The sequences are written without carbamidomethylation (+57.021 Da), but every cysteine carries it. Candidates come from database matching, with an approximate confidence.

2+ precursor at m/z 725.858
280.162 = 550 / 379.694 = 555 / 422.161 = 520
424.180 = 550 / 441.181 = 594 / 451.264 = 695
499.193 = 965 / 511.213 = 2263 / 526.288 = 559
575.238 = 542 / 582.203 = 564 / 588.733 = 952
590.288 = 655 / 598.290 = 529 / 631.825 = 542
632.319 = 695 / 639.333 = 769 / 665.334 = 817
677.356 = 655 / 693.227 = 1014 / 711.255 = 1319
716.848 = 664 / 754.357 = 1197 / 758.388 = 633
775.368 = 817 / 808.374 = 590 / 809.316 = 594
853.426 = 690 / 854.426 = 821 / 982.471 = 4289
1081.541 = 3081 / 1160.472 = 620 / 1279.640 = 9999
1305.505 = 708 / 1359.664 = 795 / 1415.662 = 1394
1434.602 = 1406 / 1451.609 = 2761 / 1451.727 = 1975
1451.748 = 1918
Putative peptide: GNPTVEVDLYTDK [0.99]
Mods: none
Chemical formula: C63H99N15O24
Theoretical neutral mass: 1449.6987 Da
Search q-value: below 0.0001
Measured neutral mass: 1449.701 Da
Peaks accounted for:
PTVEV internal: 526.288
y5: 639.333
prec-H2O^2+: 716.848
y6: 754.357
y7: 853.426
y8: 982.471
y9: 1081.541
y11: 1279.640

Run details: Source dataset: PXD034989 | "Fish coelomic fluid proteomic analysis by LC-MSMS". Proteolysis: trypsin. Spectrometer: timsTOF Pro.